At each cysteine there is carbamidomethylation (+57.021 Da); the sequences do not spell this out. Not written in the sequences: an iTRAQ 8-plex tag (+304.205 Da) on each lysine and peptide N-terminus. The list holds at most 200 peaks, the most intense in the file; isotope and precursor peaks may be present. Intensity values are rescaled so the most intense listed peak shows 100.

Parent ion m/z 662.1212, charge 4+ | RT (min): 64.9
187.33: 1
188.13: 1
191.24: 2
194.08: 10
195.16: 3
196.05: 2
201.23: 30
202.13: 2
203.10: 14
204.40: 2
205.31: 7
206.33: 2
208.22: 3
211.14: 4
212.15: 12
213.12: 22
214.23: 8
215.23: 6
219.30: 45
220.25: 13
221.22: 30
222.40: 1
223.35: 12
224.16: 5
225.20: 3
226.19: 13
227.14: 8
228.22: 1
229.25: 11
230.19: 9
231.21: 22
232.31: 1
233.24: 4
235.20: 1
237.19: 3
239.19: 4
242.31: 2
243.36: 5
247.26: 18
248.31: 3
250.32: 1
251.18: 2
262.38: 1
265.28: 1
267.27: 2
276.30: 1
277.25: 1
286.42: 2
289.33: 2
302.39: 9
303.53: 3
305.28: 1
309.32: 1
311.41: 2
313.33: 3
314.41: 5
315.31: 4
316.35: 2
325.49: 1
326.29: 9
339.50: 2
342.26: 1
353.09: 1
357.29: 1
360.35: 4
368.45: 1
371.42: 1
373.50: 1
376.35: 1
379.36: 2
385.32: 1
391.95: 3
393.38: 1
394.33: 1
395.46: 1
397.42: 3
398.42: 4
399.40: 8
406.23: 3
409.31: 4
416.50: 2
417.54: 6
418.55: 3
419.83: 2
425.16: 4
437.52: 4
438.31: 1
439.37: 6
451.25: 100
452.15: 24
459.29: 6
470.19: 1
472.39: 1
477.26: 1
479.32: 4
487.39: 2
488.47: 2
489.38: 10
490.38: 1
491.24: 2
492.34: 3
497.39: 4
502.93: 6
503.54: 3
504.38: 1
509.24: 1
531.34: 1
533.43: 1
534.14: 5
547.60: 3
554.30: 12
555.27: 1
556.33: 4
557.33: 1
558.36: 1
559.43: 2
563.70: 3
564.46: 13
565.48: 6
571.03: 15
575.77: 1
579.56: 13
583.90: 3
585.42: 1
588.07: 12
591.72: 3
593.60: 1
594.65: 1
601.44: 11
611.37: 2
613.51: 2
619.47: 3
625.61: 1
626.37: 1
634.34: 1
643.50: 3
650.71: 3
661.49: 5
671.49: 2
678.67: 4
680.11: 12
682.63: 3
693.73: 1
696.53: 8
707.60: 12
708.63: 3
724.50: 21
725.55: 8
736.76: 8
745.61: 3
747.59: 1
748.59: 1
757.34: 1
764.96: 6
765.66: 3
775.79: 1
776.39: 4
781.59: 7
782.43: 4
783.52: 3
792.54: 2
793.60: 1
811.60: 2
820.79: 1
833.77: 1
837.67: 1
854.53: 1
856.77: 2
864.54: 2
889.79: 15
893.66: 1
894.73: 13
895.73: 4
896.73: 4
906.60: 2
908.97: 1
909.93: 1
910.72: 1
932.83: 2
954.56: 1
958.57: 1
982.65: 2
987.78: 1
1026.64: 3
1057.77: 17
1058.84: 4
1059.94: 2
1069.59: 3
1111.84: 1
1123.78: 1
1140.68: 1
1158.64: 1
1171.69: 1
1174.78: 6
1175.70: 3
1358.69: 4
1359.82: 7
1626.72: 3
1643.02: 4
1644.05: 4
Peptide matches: {"LAYELYTEALGIDPNNIK": "99%"}
Molecular formula: C107[13C]14H193N27[15N]2O36; Mass error: -0.6 ppm; Source protein: DnaJ homolog subfamily C member 7 (Dnajc7, A0A0G2K435); Observed mass: 2644.456 Da; Stretches of unproven order: L1-A2, Y3-E4, T7-L10, G11-D13, P14-N15
Interpreted peaks: y1 2+ 226.19; y1 451.25; y1 isotope 452.15; b2 489.38; b2 isotope 490.38; y2 564.46; y2 isotope 565.48; y8 2+ 588.07; y3 678.67; y10 2+ or b9 2+ 680.11; b4 781.59; b4 isotope 782.43; y5 889.79; b5 894.73; b5 isotope 895.73; b6 1057.77; b6 isotope 1058.84; y8 1174.78; y8 isotope 1175.70

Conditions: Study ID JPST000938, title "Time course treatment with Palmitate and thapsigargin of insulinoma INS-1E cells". The sample was taken from Rattus rattus. Conditions of this sample: material: INS-1E insulinoma cells; strain: INS-1E. Protein cleavage by trypsin. Fragmentation was carried out by CID, with LTQ Orbitrap Velos as the instrument. Fragment masses are of low resolution, good to about 0.5 m/z.